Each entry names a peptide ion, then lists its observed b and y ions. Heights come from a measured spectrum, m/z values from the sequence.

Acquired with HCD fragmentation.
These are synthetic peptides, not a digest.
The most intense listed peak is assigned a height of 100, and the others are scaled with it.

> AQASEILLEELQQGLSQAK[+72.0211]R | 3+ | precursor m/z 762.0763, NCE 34
	(175.119 93%) = y1
	(200.103 45%) = b2
	(271.140 12%) = b3
	(375.235 22%) = y2
	(446.272 30%) = y3
	(487.215 8%) = b5
	(574.331 32%) = y4
	(600.299 21%) = b6
	(661.363 85%) = y5
	(713.383 19%) = b7
	(774.447 28%) = y6
	(826.467 8%) = b8
	(831.468 100%) = y7
	(955.509 8%) = b9
	(959.527 73%) = y8
	(1084.552 9%) = b10
	(1087.585 36%) = y9
	(1200.670 15%) = y10
	(1329.712 11%) = y11
	(1458.755 10%) = y12

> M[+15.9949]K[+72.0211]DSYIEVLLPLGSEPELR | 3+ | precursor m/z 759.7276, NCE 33
	(175.119 7%) = y1
	(288.203 11%) = y2
	(348.159 3%) = b2
	(357.144 1%) = b5 2+
	(394.201 1%) = y7 2+
	(413.686 5%) = b6 2+
	(463.186 6%) = b3
	(478.207 8%) = b7 2+
	(499.269 13%) = y9 2+
	(514.298 16%) = y4
	(527.742 4%) = b8 2+
	(550.218 3%) = b4
	(555.811 2%) = y10 2+
	(584.284 1%) = b9 2+
	(643.341 2%) = y5
	(713.281 12%) = b5
	(730.373 6%) = y6
	(787.394 30%) = y7
	(826.365 14%) = b6
	(900.479 13%) = y8
	(955.408 35%) = b7
	(997.531 100%) = y9
	(1054.476 13%) = b8
	(1110.615 9%) = y10
	(1223.699 3%) = y11

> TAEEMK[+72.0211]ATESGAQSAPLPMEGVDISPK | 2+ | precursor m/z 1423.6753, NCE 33
	(244.166 22%) = y2
	(331.198 30%) = y3
	(444.282 12%) = y4
	(559.309 23%) = y5
	(715.398 20%) = y7
	(762.334 18%) = b6
	(833.371 12%) = b7
	(844.441 15%) = y8
	(1072.534 100%) = y10
	(1282.671 98%) = y12
	(1353.708 19%) = y13
	(1440.740 24%) = y14
	(1783.890 14%) = y18

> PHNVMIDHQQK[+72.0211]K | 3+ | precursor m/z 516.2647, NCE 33
	(147.113 25%) = y1
	(235.119 100%) = b2
	(347.229 27%) = y2
	(370.706 22%) = y5 2+
	(484.762 28%) = y7 2+
	(550.282 22%) = y8 2+
	(579.271 18%) = b5
	(599.816 13%) = y9 2+
	(603.346 19%) = y4
	(656.838 27%) = y10 2+
	(740.405 24%) = y5
	(855.432 20%) = y6
	(968.516 14%) = y7
	(1099.556 22%) = y8

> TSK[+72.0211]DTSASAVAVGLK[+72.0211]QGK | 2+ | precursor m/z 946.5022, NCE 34
	(147.113 6%) = y1
	(189.087 4%) = b2
	(204.134 13%) = y2
	(332.193 28%) = y3
	(389.203 13%) = b3
	(504.230 27%) = b4
	(532.309 50%) = y4
	(605.278 6%) = b5
	(645.393 13%) = y5
	(692.310 3%) = b6
	(702.414 100%) = y6
	(763.347 4%) = b7
	(801.483 48%) = y7
	(850.379 3%) = b8
	(872.520 82%) = y8
	(921.416 3%) = b9
	(971.588 37%) = y9
	(1020.484 4%) = b10
	(1042.625 28%) = y10
	(1129.658 56%) = y11
	(1200.695 33%) = y12
	(1287.727 30%) = y13
	(1388.774 14%) = y14
	(1503.801 17%) = y15

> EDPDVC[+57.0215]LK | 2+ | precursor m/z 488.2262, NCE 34
	(147.113 18%) = y1
	(245.077 10%) = b2
	(260.197 12%) = y2
	(366.191 100%) = y6 2+
	(420.228 36%) = y3
	(519.296 39%) = y4
	(634.323 68%) = y5
	(731.376 52%) = y6
	(846.403 2%) = y7

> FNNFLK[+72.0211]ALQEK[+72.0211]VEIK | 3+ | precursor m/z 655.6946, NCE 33
	(147.113 36%) = y1
	(260.197 40%) = y2
	(262.119 39%) = b2
	(344.716 5%) = y5 2+
	(376.162 36%) = b3
	(389.239 29%) = y3
	(418.719 29%) = b6 2+
	(454.237 4%) = b7 2+
	(473.266 6%) = y7 2+
	(488.308 38%) = y4
	(523.230 32%) = b4
	(529.808 3%) = y8 2+
	(636.314 41%) = b5
	(639.330 5%) = b10 2+
	(688.424 49%) = y5
	(817.467 100%) = y6
	(836.430 21%) = b6
	(907.467 22%) = b7
	(909.504 4%) = y14 2+
	(945.525 99%) = y7
	(1020.551 4%) = b8
	(1058.609 40%) = y8
	(1129.646 33%) = y9
	(1277.652 4%) = b10
	(1329.762 8%) = y10

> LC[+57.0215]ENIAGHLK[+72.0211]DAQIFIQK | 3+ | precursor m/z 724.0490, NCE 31
	(147.113 53%) = y1
	(268.166 6%) = y4 2+
	(274.122 2%) = b2
	(275.171 100%) = y2
	(388.255 54%) = y3
	(535.324 76%) = y4
	(581.827 2%) = y9 2+
	(604.808 9%) = b10 2+
	(630.292 6%) = b5
	(648.408 24%) = y5
	(706.898 22%) = y11 2+
	(735.409 52%) = y12 2+
	(758.350 7%) = b7
	(770.928 81%) = y13 2+
	(776.466 9%) = y6
	(827.470 48%) = y14 2+
	(847.504 37%) = y7
	(884.491 71%) = y15 2+
	(949.013 94%) = y16 2+
	(962.531 30%) = y8
	(1162.647 30%) = y9
	(1275.731 38%) = y10
	(1412.790 1%) = y11
	(1469.811 9%) = y12
	(1540.848 6%) = y13

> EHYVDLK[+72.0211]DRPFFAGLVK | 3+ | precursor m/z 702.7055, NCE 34
	(147.113 49%) = y1
	(246.181 34%) = y2
	(267.109 100%) = b2
	(359.265 4%) = y3
	(416.287 10%) = y4
	(430.172 42%) = b3
	(487.324 5%) = y5
	(517.811 4%) = y9 2+
	(529.241 4%) = b4
	(575.324 4%) = y10 2+
	(614.801 2%) = b9 2+
	(634.392 2%) = y6
	(644.267 4%) = b5
	(663.328 11%) = b10 2+
	(675.382 3%) = y11 2+
	(731.924 23%) = y12 2+
	(736.862 3%) = b11 2+
	(757.352 2%) = b6
	(789.438 23%) = y13 2+
	(810.396 11%) = b12 2+
	(838.972 31%) = y14 2+
	(874.426 9%) = b14 2+
	(878.513 5%) = y8
	(920.504 46%) = y15 2+
	(930.968 4%) = b15 2+
	(1034.615 5%) = y9
	(1149.641 5%) = y10
	(1349.758 3%) = y11
	(1577.869 4%) = y13